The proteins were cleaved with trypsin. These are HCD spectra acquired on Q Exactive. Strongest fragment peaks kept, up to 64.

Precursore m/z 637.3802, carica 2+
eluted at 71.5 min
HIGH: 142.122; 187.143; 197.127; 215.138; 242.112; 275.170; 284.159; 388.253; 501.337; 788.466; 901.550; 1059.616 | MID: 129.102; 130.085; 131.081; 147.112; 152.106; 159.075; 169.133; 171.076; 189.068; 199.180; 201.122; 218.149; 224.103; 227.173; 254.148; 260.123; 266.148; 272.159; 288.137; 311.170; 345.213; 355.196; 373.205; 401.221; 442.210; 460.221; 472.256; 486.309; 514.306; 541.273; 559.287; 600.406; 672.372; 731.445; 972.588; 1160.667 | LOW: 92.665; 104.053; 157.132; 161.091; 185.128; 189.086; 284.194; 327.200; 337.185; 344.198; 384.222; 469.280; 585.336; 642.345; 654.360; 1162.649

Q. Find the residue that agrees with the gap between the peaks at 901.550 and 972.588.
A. Gap: 71.038 | Match: alanine (A) | Residue mass: 71.037

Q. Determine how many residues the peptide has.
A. Length: 13 residues.

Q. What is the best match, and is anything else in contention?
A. ITSALGMVLLGAK
Match probability: 99%

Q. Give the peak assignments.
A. 788.466 y8, 187.143 a2, 1059.616 y11, 215.138 b2, 901.550 y9, 388.253 y4, 275.170 y3, 501.337 y5, 284.159 b3-H2O, 197.127 b2-H2O, 242.112 internal TSA-H2O, 260.123 internal TSA, 600.406 y6, 288.137 internal GMV, 171.076 internal TS-H2O, 401.221 internal LGMV, 355.196 b4-H2O, 972.588 y10, 731.445 y7, 373.205 b4, 1160.667 y12, 147.112 y1, 345.213 a4, 159.075 internal SA, 189.068 internal GM, 254.148 internal SAL-H2O, 227.173 internal LL, 199.180 internal LL-CO, 218.149 y2, 129.102 y1-H2O, 272.159 internal SAL, 131.081 internal SA-CO, 130.085 y1-NH3, 201.122 y2-NH3, 157.132 internal AL-CO, 161.091 internal TS-CO, 104.053 Imm-M, 344.198 internal MVL, 189.086 internal TS, 284.194 internal LLG, 185.128 internal AL

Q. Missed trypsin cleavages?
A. None present.

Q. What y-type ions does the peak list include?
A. y1, y2, y3, y4, y5, y6, y7, y8, y9, y10, y11 and y12.

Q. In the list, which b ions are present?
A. b2 and b4.